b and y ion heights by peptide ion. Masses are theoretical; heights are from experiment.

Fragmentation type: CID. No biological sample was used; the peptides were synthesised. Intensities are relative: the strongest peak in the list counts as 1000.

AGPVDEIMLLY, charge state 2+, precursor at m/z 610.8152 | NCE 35
1. Mz:182.081 | int:177 | annotation:y1
2. Mz:226.119 | int:7 | annotation:b3
3. Mz:295.165 | int:255 | annotation:y2
4. Mz:325.187 | int:9 | annotation:b4
5. Mz:408.249 | int:113 | annotation:y3
6. Mz:440.214 | int:69 | annotation:b5
7. Mz:539.290 | int:273 | annotation:y4
8. Mz:569.257 | int:114 | annotation:b6
9. Mz:652.374 | int:106 | annotation:y5
10. Mz:682.341 | int:331 | annotation:b7
11. Mz:781.416 | int:22 | annotation:y6
12. Mz:813.381 | int:200 | annotation:b8
13. Mz:896.443 | int:96 | annotation:y7
14. Mz:926.465 | int:643 | annotation:b9
15. Mz:1039.549 | int:1000 | annotation:b10

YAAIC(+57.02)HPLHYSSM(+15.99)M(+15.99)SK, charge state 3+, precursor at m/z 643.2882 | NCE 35
1. Mz:234.145 | int:3 | annotation:y2
2. Mz:235.108 | int:143 | annotation:b2
3. Mz:306.145 | int:138 | annotation:b3
4. Mz:308.127 | int:1 | annotation:y5++
5. Mz:351.643 | int:3 | annotation:y6++
6. Mz:358.663 | int:8 | annotation:b6++
7. Mz:381.180 | int:6 | annotation:y3
8. Mz:407.189 | int:2 | annotation:b7++
9. Mz:419.229 | int:37 | annotation:b4
10. Mz:433.175 | int:9 | annotation:y7++
11. Mz:501.705 | int:43 | annotation:y8++
12. Mz:528.216 | int:40 | annotation:y4
13. Mz:532.261 | int:87 | annotation:b9++
14. Mz:558.247 | int:9 | annotation:y9++
15. Mz:579.260 | int:88 | annotation:b5
16. Mz:606.773 | int:212 | annotation:y10++
17. Mz:613.792 | int:54 | annotation:b10++
18. Mz:615.248 | int:79 | annotation:y5
19. Mz:657.308 | int:20 | annotation:b11++
20. Mz:675.302 | int:117 | annotation:y11++
21. Mz:702.280 | int:79 | annotation:y6
22. Mz:716.318 | int:80 | annotation:b6
23. Mz:755.318 | int:677 | annotation:y12++
24. Mz:774.342 | int:13 | annotation:b13++
25. Mz:811.860 | int:483 | annotation:y13++
26. Mz:813.371 | int:15 | annotation:b7
27. Mz:847.378 | int:1000 | annotation:y14++
28. Mz:847.860 | int:542 | annotation:b14++
29. Mz:865.343 | int:94 | annotation:y7
30. Mz:882.897 | int:133 | annotation:y15++
31. Mz:926.455 | int:28 | annotation:b8
32. Mz:1002.402 | int:14 | annotation:y8
33. Mz:1063.514 | int:17 | annotation:b9
34. Mz:1115.486 | int:12 | annotation:y9
35. Mz:1212.539 | int:41 | annotation:y10
36. Mz:1349.598 | int:1 | annotation:y11

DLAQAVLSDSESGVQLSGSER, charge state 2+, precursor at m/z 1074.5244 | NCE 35
1. Mz:300.155 | int:4 | annotation:b3
2. Mz:304.162 | int:4 | annotation:y2
3. Mz:391.194 | int:28 | annotation:y3
4. Mz:428.214 | int:22 | annotation:b4
5. Mz:448.215 | int:207 | annotation:y4
6. Mz:499.251 | int:87 | annotation:b5
7. Mz:510.259 | int:24 | annotation:y10++
8. Mz:535.247 | int:406 | annotation:y5
9. Mz:574.781 | int:4 | annotation:y11++
10. Mz:598.320 | int:209 | annotation:b6
11. Mz:648.331 | int:417 | annotation:y6
12. Mz:711.404 | int:276 | annotation:b7
13. Mz:775.868 | int:7 | annotation:y15++
14. Mz:776.390 | int:1000 | annotation:y7
15. Mz:798.436 | int:161 | annotation:b8
16. Mz:825.402 | int:10 | annotation:y16++
17. Mz:860.921 | int:5 | annotation:y17++
18. Mz:875.458 | int:117 | annotation:y8
19. Mz:913.463 | int:122 | annotation:b9
20. Mz:924.950 | int:51 | annotation:y18++
21. Mz:932.480 | int:399 | annotation:y9
22. Mz:1000.495 | int:115 | annotation:b10
23. Mz:1017.011 | int:28 | annotation:y20++
24. Mz:1019.512 | int:487 | annotation:y10
25. Mz:1129.537 | int:125 | annotation:b11
26. Mz:1148.554 | int:158 | annotation:y11
27. Mz:1216.569 | int:186 | annotation:b12
28. Mz:1235.586 | int:233 | annotation:y12
29. Mz:1273.591 | int:58 | annotation:b13
30. Mz:1350.613 | int:250 | annotation:y13
31. Mz:1372.659 | int:507 | annotation:b14
32. Mz:1437.645 | int:574 | annotation:y14
33. Mz:1500.718 | int:173 | annotation:b15
34. Mz:1550.729 | int:340 | annotation:y15
35. Mz:1613.802 | int:272 | annotation:b16
36. Mz:1649.798 | int:78 | annotation:y16
37. Mz:1700.834 | int:137 | annotation:b17
38. Mz:1720.835 | int:35 | annotation:y17
39. Mz:1757.855 | int:17 | annotation:b18
40. Mz:1844.887 | int:10 | annotation:b19
41. Mz:1973.930 | int:17 | annotation:b20

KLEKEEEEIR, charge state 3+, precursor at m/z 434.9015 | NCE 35
1. Mz:175.119 | int:63 | annotation:y1
2. Mz:209.126 | int:1 | annotation:y3++
3. Mz:242.186 | int:25 | annotation:b2
4. Mz:250.166 | int:2 | annotation:b4++
5. Mz:288.203 | int:392 | annotation:y2
6. Mz:314.687 | int:15 | annotation:b5++
7. Mz:338.169 | int:6 | annotation:y5++
8. Mz:371.229 | int:71 | annotation:b3
9. Mz:379.208 | int:22 | annotation:b6++
10. Mz:402.690 | int:10 | annotation:y6++
11. Mz:417.246 | int:155 | annotation:y3
12. Mz:443.729 | int:7 | annotation:b7++
13. Mz:466.738 | int:200 | annotation:y7++
14. Mz:499.324 | int:163 | annotation:b4
15. Mz:508.251 | int:104 | annotation:b8++
16. Mz:531.259 | int:383 | annotation:y8++
17. Mz:546.288 | int:169 | annotation:y4
18. Mz:564.793 | int:22 | annotation:b9++
19. Mz:587.801 | int:1000 | annotation:y9++
20. Mz:628.366 | int:12 | annotation:b5
21. Mz:675.331 | int:95 | annotation:y5
22. Mz:757.409 | int:7 | annotation:b6
23. Mz:804.373 | int:77 | annotation:y6
24. Mz:886.452 | int:3 | annotation:b7
25. Mz:932.468 | int:29 | annotation:y7
26. Mz:1015.494 | int:1 | annotation:b8
27. Mz:1061.511 | int:1 | annotation:y8

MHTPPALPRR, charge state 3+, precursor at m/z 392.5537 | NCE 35
1. Mz:135.057 | int:1 | annotation:b2++
2. Mz:166.114 | int:17 | annotation:y2++
3. Mz:175.119 | int:30 | annotation:y1
4. Mz:214.640 | int:37 | annotation:y3++
5. Mz:234.107 | int:2 | annotation:b4++
6. Mz:269.107 | int:485 | annotation:b2
7. Mz:271.182 | int:19 | annotation:y4++
8. Mz:282.634 | int:3 | annotation:b5++
9. Mz:306.701 | int:5 | annotation:y5++
10. Mz:318.152 | int:6 | annotation:b6++
11. Mz:331.220 | int:6 | annotation:y2
12. Mz:355.227 | int:58 | annotation:y6++
13. Mz:370.154 | int:100 | annotation:b3
14. Mz:374.694 | int:39 | annotation:b7++
15. Mz:403.753 | int:716 | annotation:y7++
16. Mz:423.221 | int:5 | annotation:b8++
17. Mz:428.273 | int:70 | annotation:y3
18. Mz:454.277 | int:1000 | annotation:y8++
19. Mz:501.271 | int:20 | annotation:b9++
20. Mz:522.807 | int:141 | annotation:y9++
21. Mz:541.357 | int:6 | annotation:y4
22. Mz:564.260 | int:1 | annotation:b5
23. Mz:612.394 | int:4 | annotation:y5
24. Mz:635.297 | int:16 | annotation:b6
25. Mz:709.447 | int:12 | annotation:y6
26. Mz:748.381 | int:2 | annotation:b7
27. Mz:806.500 | int:6 | annotation:y7

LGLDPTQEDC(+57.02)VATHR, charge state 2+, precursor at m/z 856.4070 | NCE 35
1. Mz:284.197 | int:16 | annotation:b3
2. Mz:312.178 | int:50 | annotation:y2
3. Mz:399.224 | int:83 | annotation:b4
4. Mz:413.226 | int:86 | annotation:y3
5. Mz:484.263 | int:113 | annotation:y4
6. Mz:494.219 | int:20 | annotation:y8++
7. Mz:496.277 | int:16 | annotation:b5
8. Mz:558.249 | int:21 | annotation:y9++
9. Mz:583.331 | int:59 | annotation:y5
10. Mz:597.324 | int:25 | annotation:b6
11. Mz:608.772 | int:32 | annotation:y10++
12. Mz:657.299 | int:1000 | annotation:y11++
13. Mz:714.812 | int:141 | annotation:y12++
14. Mz:725.383 | int:55 | annotation:b7
15. Mz:743.362 | int:247 | annotation:y6
16. Mz:769.351 | int:8 | annotation:b14++
17. Mz:771.354 | int:69 | annotation:y13++
18. Mz:799.865 | int:61 | annotation:y14++
19. Mz:858.389 | int:2 | annotation:y7
20. Mz:969.452 | int:115 | annotation:b9
21. Mz:987.431 | int:167 | annotation:y8
22. Mz:1115.490 | int:76 | annotation:y9
23. Mz:1129.483 | int:16 | annotation:b10
24. Mz:1216.537 | int:37 | annotation:y10
25. Mz:1228.551 | int:42 | annotation:b11
26. Mz:1299.589 | int:43 | annotation:b12
27. Mz:1313.590 | int:265 | annotation:y11
28. Mz:1400.636 | int:24 | annotation:b13
29. Mz:1428.617 | int:16 | annotation:y12
30. Mz:1537.695 | int:57 | annotation:b14

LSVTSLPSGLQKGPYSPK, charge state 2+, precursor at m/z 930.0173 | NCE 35
1. Mz:300.192 | int:3 | annotation:b3
2. Mz:331.198 | int:25 | annotation:y3
3. Mz:401.239 | int:18 | annotation:b4
4. Mz:488.271 | int:15 | annotation:b5
5. Mz:494.261 | int:6 | annotation:y4
6. Mz:509.290 | int:3 | annotation:y9++
7. Mz:537.801 | int:19 | annotation:y10++
8. Mz:581.317 | int:10 | annotation:y11++
9. Mz:591.314 | int:26 | annotation:y5
10. Mz:601.356 | int:27 | annotation:b6
11. Mz:606.353 | int:6 | annotation:b12++
12. Mz:629.843 | int:109 | annotation:y12++
13. Mz:648.335 | int:109 | annotation:y6
14. Mz:683.390 | int:4 | annotation:b14++
15. Mz:686.385 | int:41 | annotation:y13++
16. Mz:698.408 | int:10 | annotation:b7
17. Mz:729.901 | int:43 | annotation:y14++
18. Mz:764.922 | int:9 | annotation:b15++
19. Mz:776.430 | int:67 | annotation:y7
20. Mz:780.425 | int:118 | annotation:y15++
21. Mz:785.440 | int:8 | annotation:b8
22. Mz:808.438 | int:8 | annotation:b16++
23. Mz:829.959 | int:99 | annotation:y16++
24. Mz:842.462 | int:8 | annotation:b9
25. Mz:856.965 | int:25 | annotation:b17++
26. Mz:873.475 | int:53 | annotation:y17++
27. Mz:904.489 | int:54 | annotation:y8
28. Mz:955.546 | int:9 | annotation:b10
29. Mz:1017.573 | int:18 | annotation:y9
30. Mz:1074.594 | int:37 | annotation:y10
31. Mz:1083.604 | int:11 | annotation:b11
32. Mz:1161.626 | int:41 | annotation:y11
33. Mz:1211.699 | int:29 | annotation:b12
34. Mz:1258.679 | int:1000 | annotation:y12
35. Mz:1268.721 | int:38 | annotation:b13
36. Mz:1365.774 | int:1 | annotation:b14
37. Mz:1371.763 | int:51 | annotation:y13
38. Mz:1458.795 | int:35 | annotation:y14
39. Mz:1528.837 | int:31 | annotation:b15
40. Mz:1559.843 | int:13 | annotation:y15
41. Mz:1615.869 | int:53 | annotation:b16
42. Mz:1658.911 | int:1 | annotation:y16
43. Mz:1712.922 | int:5 | annotation:b17
44. Mz:1745.943 | int:2 | annotation:y17

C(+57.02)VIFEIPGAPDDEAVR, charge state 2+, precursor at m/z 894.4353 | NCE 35
1. Mz:260.106 | int:6 | annotation:b2
2. Mz:274.187 | int:1 | annotation:y2
3. Mz:345.224 | int:5 | annotation:y3
4. Mz:373.190 | int:32 | annotation:b3
5. Mz:465.220 | int:1 | annotation:y9++
6. Mz:474.267 | int:6 | annotation:y4
7. Mz:513.746 | int:3 | annotation:y10++
8. Mz:520.259 | int:15 | annotation:b4
9. Mz:570.288 | int:2 | annotation:y11++
10. Mz:589.294 | int:7 | annotation:y5
11. Mz:649.301 | int:103 | annotation:b5
12. Mz:704.321 | int:3 | annotation:y6
13. Mz:708.344 | int:6 | annotation:y13++
14. Mz:762.385 | int:411 | annotation:b6
15. Mz:764.886 | int:13 | annotation:y14++
16. Mz:801.374 | int:213 | annotation:y7
17. Mz:814.420 | int:3 | annotation:y15++
18. Mz:859.438 | int:25 | annotation:b7
19. Mz:872.411 | int:47 | annotation:y8
20. Mz:916.460 | int:7 | annotation:b8
21. Mz:929.432 | int:33 | annotation:y9
22. Mz:987.497 | int:181 | annotation:b9
23. Mz:1026.485 | int:1000 | annotation:y10
24. Mz:1084.550 | int:3 | annotation:b10
25. Mz:1139.569 | int:102 | annotation:y11
26. Mz:1199.577 | int:4 | annotation:b11
27. Mz:1268.612 | int:40 | annotation:y12
28. Mz:1314.604 | int:5 | annotation:b12
29. Mz:1415.680 | int:54 | annotation:y13
30. Mz:1443.646 | int:2 | annotation:b13
31. Mz:1514.683 | int:4 | annotation:b14
32. Mz:1528.764 | int:12 | annotation:y14
33. Mz:1613.752 | int:11 | annotation:b15

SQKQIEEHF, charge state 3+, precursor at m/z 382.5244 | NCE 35
1. Mz:166.086 | int:89 | annotation:y1
2. Mz:216.098 | int:161 | annotation:b2
3. Mz:236.629 | int:21 | annotation:b4++
4. Mz:281.119 | int:13 | annotation:y4++
5. Mz:293.171 | int:33 | annotation:b5++
6. Mz:303.145 | int:15 | annotation:y2
7. Mz:337.661 | int:74 | annotation:y5++
8. Mz:344.193 | int:77 | annotation:b3
9. Mz:357.693 | int:55 | annotation:b6++
10. Mz:401.690 | int:11 | annotation:y6++
11. Mz:422.214 | int:18 | annotation:b7++
12. Mz:432.188 | int:135 | annotation:y3
13. Mz:465.738 | int:1000 | annotation:y7++
14. Mz:472.251 | int:104 | annotation:b4
15. Mz:490.743 | int:120 | annotation:b8++
16. Mz:529.767 | int:69 | annotation:y8++
17. Mz:561.230 | int:262 | annotation:y4
18. Mz:585.336 | int:22 | annotation:b5
19. Mz:674.314 | int:50 | annotation:y5
20. Mz:714.378 | int:1 | annotation:b6
21. Mz:802.373 | int:17 | annotation:y6
22. Mz:843.421 | int:5 | annotation:b7

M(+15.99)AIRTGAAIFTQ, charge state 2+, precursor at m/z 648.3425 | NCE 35
1. Mz:219.080 | int:5 | annotation:b2
2. Mz:248.124 | int:141 | annotation:y2
3. Mz:332.164 | int:23 | annotation:b3
4. Mz:359.189 | int:6 | annotation:b7++
5. Mz:395.193 | int:430 | annotation:y3
6. Mz:451.250 | int:47 | annotation:b9++
7. Mz:488.265 | int:32 | annotation:b4
8. Mz:508.277 | int:82 | annotation:y4
9. Mz:524.784 | int:119 | annotation:b10++
10. Mz:539.306 | int:24 | annotation:y10++
11. Mz:575.308 | int:281 | annotation:b11++
12. Mz:579.314 | int:63 | annotation:y5
13. Mz:589.313 | int:56 | annotation:b5
14. Mz:707.372 | int:22 | annotation:y7
15. Mz:717.371 | int:79 | annotation:b7
16. Mz:788.408 | int:186 | annotation:b8
17. Mz:808.420 | int:28 | annotation:y8
18. Mz:901.492 | int:1000 | annotation:b9
19. Mz:964.521 | int:46 | annotation:y9
20. Mz:1048.561 | int:337 | annotation:b10
21. Mz:1077.605 | int:11 | annotation:y10
22. Mz:1148.642 | int:2 | annotation:y11
23. Mz:1149.609 | int:166 | annotation:b11